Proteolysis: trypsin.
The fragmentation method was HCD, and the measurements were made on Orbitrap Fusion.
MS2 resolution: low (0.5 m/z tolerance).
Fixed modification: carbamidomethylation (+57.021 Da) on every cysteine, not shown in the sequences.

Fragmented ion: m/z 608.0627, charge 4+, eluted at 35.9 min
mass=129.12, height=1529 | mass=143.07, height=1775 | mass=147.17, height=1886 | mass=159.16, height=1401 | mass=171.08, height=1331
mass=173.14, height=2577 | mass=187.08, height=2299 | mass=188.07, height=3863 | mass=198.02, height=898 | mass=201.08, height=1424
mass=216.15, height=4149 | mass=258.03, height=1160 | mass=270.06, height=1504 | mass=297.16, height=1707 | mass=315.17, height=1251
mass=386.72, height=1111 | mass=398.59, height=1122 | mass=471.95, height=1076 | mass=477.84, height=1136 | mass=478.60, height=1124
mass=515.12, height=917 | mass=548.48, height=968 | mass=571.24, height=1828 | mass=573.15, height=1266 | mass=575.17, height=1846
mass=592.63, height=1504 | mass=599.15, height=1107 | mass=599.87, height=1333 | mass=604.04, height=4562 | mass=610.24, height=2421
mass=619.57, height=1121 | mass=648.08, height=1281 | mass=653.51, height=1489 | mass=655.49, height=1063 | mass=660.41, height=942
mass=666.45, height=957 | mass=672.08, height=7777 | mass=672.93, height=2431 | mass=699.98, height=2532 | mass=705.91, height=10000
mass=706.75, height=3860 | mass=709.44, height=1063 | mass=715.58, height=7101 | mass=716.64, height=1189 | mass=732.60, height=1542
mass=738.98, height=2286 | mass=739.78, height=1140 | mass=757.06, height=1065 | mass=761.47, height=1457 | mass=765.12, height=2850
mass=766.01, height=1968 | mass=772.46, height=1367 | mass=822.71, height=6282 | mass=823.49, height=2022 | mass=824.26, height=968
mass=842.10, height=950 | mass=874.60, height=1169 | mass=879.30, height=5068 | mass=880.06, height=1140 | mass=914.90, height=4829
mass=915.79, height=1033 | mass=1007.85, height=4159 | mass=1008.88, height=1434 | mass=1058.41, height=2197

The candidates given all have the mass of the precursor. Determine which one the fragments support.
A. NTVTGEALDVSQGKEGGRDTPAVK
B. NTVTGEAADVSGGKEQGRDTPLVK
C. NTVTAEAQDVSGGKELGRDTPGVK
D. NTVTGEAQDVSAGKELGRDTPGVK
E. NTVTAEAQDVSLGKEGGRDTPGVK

Option A. b and y ion matches: 23 for A, 14 for B, 17 for C, 21 for D and 15 for E.

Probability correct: 99%
Fragment matches: 129.12 y1-H2O, 147.17 y1, 159.16 y3++, 188.07 a2, 216.15 b2, 297.16 b3-H2O, 315.17 b3, 610.24 y18+++, 672.08 y13++, 705.91 y21+++, 715.58 y14++, 738.98 y22+++, 765.12 y15++, 822.71 y16++ or b17++, 879.30 y17++, 914.90 y18++, 1007.85 y20++, 1058.41 y21++